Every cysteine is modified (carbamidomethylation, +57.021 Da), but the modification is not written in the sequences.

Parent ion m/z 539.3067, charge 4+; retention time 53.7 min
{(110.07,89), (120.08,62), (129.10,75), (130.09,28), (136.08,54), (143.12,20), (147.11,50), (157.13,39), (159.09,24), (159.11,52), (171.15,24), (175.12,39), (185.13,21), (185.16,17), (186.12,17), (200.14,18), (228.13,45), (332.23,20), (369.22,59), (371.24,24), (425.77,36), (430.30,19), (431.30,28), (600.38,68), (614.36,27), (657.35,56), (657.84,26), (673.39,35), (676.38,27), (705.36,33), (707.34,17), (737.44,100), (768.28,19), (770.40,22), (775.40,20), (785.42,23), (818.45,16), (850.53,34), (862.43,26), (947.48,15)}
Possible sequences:
  RTIVSGIAQHYSPEALVGKK (prob. 90%)
Mods: none; Molecular formula: C96H160N28O28; Precursor mass error: +0.9 ppm; Source protein: Methionine--tRNA ligase (metG, A0A857DEP2)
Ions assigned:
110.07 → imm(H)
129.10 → y1-H2O
657.35 → b12²⁺
136.08 → imm(Y)
147.11 → y1
431.30 → y4
130.09 → y1-NH3
614.36 → b6
371.24 → b3
770.40 → b14²⁺
332.23 → y3
186.12 → b3²⁺
Likely interfering peptide: GGILHNVLVR/2 at m/z 539.33, with y1 175.12, b3 228.13, y5 600.38, y6 737.44, y7 850.53

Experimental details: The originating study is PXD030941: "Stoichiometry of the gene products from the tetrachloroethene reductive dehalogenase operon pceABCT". The sample was prepared from Dehalobacter restrictus. The peptides come from proteins digested with trypsin. Spectra from Orbitrap Exploris 480, fragmentation method HCD.